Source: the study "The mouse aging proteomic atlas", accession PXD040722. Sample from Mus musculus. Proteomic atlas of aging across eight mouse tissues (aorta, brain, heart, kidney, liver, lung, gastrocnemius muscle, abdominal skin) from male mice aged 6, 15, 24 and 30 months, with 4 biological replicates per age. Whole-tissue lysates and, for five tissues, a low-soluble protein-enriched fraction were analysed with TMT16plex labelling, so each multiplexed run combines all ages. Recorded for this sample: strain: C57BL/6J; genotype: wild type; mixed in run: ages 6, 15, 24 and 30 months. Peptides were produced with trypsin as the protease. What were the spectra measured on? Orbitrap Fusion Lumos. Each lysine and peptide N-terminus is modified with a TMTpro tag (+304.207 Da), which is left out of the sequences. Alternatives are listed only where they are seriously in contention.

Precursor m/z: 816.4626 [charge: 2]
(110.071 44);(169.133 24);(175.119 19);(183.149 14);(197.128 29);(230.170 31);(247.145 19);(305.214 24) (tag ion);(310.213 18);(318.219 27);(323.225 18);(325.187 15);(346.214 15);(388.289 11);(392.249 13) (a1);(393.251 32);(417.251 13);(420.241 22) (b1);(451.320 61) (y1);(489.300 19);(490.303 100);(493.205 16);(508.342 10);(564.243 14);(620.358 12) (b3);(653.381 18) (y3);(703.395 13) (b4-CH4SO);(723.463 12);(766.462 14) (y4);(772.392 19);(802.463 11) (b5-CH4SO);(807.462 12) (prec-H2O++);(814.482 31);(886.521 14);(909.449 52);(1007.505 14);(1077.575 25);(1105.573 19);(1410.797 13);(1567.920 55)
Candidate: DSLM[Oxidation]VLSDK
Estimated confidence: confident
Modifications: oxidation on M4
Chemical formula: C58[13C]14H124N12[15N]4O23S
Monoisotopic mass: 1630.9097 Da
Precursor error: +0.6 ppm
Matched intensity: 21%
Bond coverage: 5 of 8
Source protein: Cyclic GMP-AMP phosphodiesterase SMPDL3A (Smpdl3a, P70158)
Protein's organism: Mus musculus
Measured neutral mass: 1630.911 Da
Order not shown by the fragments: S2-L3, M4-V5, S7-D8